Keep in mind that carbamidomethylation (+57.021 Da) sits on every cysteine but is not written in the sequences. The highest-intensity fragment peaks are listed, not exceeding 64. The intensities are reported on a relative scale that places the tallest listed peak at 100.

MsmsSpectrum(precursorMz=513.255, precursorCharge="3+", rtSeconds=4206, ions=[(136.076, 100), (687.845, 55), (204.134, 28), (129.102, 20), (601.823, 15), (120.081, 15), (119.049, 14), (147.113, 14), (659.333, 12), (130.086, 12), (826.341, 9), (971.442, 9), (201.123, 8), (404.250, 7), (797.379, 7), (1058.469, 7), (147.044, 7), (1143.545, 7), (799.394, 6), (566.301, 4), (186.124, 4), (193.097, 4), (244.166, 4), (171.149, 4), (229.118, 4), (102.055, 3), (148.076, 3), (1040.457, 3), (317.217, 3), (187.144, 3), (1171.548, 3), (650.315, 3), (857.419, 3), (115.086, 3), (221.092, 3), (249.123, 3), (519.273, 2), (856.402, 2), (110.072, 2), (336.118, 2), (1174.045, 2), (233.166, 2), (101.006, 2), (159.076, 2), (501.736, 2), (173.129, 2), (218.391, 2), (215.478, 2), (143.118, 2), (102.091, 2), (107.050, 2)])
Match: YGDAVREIDDSIGK
How sure: secure, 99%
Calculated mass: 1536.7420 Da
Intensity explained: 70%
Bonds covered: 9 of 13
Organism: Homo sapiens
Neutral mass: 1536.743 Da
Residues whose order the peaks leave open: V5-D9
Marked peaks: immonium E = 102.055 | y1-H2O = 129.102 | y1-NH3 = 130.086 | immonium Y = 136.076 | y1 = 147.113 | int(SI-CO) = 173.129 | y2-H2O = 186.124 | a2 = 193.097 | int(SI) = 201.123 | y2 = 204.134 | b2 = 221.092 | int(ID) = 229.118 | y3 = 317.217 | b3 = 336.118 | y4 = 404.250 | b9-NH3 2+ = 501.736 | y5 = 519.273 | y10 2+ = 566.301 | y11 2+ = 601.823 | y12 2+ = 659.333 | y13 2+ = 687.845

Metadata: The sample comes from Homo sapiens. Experimental condition: method: Q Exactive, LC-MS/MS. Protein cleavage by trypsin. Dissociation method: HCD.